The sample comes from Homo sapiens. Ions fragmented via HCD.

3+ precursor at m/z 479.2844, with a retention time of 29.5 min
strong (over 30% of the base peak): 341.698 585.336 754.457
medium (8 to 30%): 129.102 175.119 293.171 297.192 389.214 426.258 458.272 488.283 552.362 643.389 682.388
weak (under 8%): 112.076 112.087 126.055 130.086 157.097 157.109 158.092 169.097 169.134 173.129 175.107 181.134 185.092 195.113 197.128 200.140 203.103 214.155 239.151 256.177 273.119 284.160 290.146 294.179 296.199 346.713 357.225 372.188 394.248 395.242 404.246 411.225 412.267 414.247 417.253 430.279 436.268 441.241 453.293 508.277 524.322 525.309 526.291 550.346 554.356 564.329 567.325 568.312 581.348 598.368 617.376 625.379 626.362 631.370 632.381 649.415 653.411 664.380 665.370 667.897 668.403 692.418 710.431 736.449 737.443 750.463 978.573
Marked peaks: 112.087 (R-NH3 immonium), 157.109 (y1-H2O), 158.092 (y1-NH3), 169.097 (PA internal), 169.134 (PV-CO internal), 175.107 (a2), 175.119 (y1), 185.092 (b2-H2O), 195.113 (y3++), 197.128 (PV internal), 200.140 (AK internal), 203.103 (b2), 256.177 (VR internal), 273.119 (y2-NH3), 284.160 (b3-H2O), 290.146 (y2), 293.171 (y5++), 294.179 (PPV internal), 296.199 (PVV internal), 297.192 (PAK internal), 341.698 (y6++), 357.225 (TVR internal), 372.188 (y3-NH3), 389.214 (y3), 394.248 (PAKP internal), 411.225 (PVVD internal), 417.253 (b8-H2O++), 426.258 (b8++), 430.279 (a4), 441.241 (b4-NH3), 453.293 (RPAK internal), 458.272 (b4), 488.283 (y4), 508.277 (PPVVD internal), 524.322 (b10++), 567.325 (y5-H2O), 568.312 (y5-NH3), 585.336 (y5), 598.368 (a6), 617.376 (y11++), 626.362 (b6), 631.370 (b12++), 664.380 (y6-H2O), 667.897 (y12++), 668.403 (y12++ isotope), 682.388 (y6), 736.449 (b7-H2O), 754.457 (b7), 978.573 (y9)
Peptide call: TTVRPAKPPVVDR [99%]
Modifications: none; Molecular formula: C63H110N20O18; Error: +0.5 ppm; Share of listed intensity explained: 80%; Protein's organism: Homo sapiens; Residues whose order the peaks leave open: V3-R4, P5-A6